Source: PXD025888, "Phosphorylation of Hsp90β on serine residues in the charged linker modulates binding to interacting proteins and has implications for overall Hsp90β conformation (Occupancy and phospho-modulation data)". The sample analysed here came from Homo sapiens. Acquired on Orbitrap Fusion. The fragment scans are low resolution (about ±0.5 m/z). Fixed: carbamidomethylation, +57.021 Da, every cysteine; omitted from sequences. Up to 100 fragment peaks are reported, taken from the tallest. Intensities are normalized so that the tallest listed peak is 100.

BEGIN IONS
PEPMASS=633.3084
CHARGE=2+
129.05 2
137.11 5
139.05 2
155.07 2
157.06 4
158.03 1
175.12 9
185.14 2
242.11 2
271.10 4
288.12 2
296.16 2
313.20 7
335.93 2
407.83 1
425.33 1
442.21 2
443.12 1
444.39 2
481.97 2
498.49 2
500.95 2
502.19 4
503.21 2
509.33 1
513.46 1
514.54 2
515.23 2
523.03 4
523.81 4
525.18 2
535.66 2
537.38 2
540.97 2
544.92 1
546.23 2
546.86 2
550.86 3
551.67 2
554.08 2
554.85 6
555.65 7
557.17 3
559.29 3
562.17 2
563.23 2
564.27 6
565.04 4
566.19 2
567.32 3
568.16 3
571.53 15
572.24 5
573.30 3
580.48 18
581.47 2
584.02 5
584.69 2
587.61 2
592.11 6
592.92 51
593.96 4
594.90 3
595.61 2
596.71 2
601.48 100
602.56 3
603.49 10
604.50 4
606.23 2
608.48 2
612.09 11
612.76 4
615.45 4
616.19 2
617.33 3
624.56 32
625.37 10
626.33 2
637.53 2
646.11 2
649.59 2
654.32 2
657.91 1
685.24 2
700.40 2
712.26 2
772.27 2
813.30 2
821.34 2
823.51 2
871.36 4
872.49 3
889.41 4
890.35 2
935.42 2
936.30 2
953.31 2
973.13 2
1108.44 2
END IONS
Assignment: RREEEM[+15.9949]MIR (confidence 55%) or RREEEMM[+15.9949]IR (confidence 45%)
Positional isomers that this scan does not fully resolve.
Source protein: Splicing factor, proline- and glutamine-rich (SFPQ, P23246)
Residues: 573-581
Organism: Homo sapiens
Matched peaks (first sequence): 157.06 (y1-H2O), 175.12 (y1), 271.10 (y2-NH3), 296.16 (b2-NH3), 313.20 (b2), 442.21 (b3), 571.53 (b4), 624.56 (precursor-H2O(2+)), 700.40 (b5), 953.31 (y7)